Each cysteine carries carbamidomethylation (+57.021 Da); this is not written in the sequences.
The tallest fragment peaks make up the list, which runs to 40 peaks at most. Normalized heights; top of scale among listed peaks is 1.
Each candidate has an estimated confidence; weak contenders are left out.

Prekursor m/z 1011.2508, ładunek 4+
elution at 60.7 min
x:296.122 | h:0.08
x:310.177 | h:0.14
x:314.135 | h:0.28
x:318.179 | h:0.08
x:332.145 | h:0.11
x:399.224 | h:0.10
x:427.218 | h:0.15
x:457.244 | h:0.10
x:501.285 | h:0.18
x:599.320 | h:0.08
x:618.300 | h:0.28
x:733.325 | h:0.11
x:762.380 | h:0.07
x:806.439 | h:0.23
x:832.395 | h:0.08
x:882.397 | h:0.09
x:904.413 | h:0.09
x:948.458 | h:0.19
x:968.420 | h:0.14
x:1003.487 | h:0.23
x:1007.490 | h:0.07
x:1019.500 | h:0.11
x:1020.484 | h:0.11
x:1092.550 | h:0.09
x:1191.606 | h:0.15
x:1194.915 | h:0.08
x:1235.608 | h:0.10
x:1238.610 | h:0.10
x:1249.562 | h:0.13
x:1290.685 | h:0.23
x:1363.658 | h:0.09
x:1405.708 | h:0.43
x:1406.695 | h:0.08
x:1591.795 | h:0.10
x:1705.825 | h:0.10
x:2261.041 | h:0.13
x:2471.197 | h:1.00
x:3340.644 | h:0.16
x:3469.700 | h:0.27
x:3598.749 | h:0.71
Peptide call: ETTIEEEELNKQKPIWTRNPQDITQEEYAAFYK
Reliability: 0.90
Other candidates: none close
Calculated mass: 4040.9644 Da
Explained intensity: 16%
Species: Sordaria macrospora
Observed mass: 4040.974 Da
Ions assigned: 310.18: y2+ | 314.14: b3-H2O+ | 332.15: b3+ | 427.22: b4-H2O+ | 457.24: y3+ | 599.32: y5+ | 762.38: y6+ | 1235.61: y20++ | 1249.56: y10+

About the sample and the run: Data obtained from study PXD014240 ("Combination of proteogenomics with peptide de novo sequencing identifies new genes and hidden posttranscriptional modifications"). The sample analysed here came from Sordaria macrospora. Conditions of this sample: strain: R19027 (wild type); genotype: wild type; genome: PRJNA391581; material: mycelium; time: 7 days; medium: BMM liquid medium; method: trypsin digestion, pH 8. Peptides were generated by digestion with trypsin.